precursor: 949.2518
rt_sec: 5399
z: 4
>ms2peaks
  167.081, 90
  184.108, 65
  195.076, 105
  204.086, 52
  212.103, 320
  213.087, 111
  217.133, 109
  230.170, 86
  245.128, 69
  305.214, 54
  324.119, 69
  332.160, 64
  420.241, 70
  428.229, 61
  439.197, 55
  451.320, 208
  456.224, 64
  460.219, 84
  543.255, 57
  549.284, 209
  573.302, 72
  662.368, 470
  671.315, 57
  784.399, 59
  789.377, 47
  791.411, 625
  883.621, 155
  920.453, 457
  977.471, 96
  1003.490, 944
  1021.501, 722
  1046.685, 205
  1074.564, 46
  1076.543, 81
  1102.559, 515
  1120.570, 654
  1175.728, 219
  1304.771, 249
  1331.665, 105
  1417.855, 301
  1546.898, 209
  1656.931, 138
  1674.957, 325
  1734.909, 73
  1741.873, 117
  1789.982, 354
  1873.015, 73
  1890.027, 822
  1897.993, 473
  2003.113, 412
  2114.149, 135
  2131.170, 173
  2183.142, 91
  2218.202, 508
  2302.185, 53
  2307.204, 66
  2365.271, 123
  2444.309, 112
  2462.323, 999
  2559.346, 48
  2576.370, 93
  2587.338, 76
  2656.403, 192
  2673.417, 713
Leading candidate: (tmtpro)-DELEETVPNPFSQLTDQELEEYK(tmtpro)K(tmtpro), firm
Precursor error: +0.4 ppm
Explained intensity: 59%
From protein: Beta-adducin (Add2, Q05764)
Precursor neutral mass: 3792.978 Da
Residues the ladder does not order: P8-N9, P10-T15
Peak annotations: internal PN-CO (184.108), internal PN (212.103), internal PF-CO (217.133), internal PF (245.128), intact tag (305.214), internal PFS (332.160), b1 (420.241), y1 (451.320), internal PNPF (456.224), internal PFSQ (460.219), internal PNPFS (543.255), b2 (549.284), internal PFSQL (573.302), b3 (662.368), internal PNPFSQ (671.315), b4 (791.411), y2 (883.621), b5 (920.453), b6-H2O (1003.490), b6 (1021.501), y3 (1046.685), b7-H2O (1102.559), b7 (1120.570), y4 (1175.728), y5 (1304.771), b9 (1331.665), y6 (1417.855), y7 (1546.898), y8-H2O (1656.931), y8 (1674.957), y9 (1789.982), y10-H2O (1873.015), y12-H2O (2114.149), y16-H2O (2559.346), y17-H2O (2656.403)

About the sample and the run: Species: Rattus norvegicus. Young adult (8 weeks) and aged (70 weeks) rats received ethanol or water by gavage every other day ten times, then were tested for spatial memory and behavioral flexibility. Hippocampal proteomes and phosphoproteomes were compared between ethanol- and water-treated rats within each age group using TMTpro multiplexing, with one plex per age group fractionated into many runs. Experimental condition: material: hippocampus; time: young adult (8 weeks old at start); tmt mix: ethanol gavage and water gavage rats; fraction: 17. The enzyme used for digestion was trypsin. The mass spectrometer was Q Exactive HF.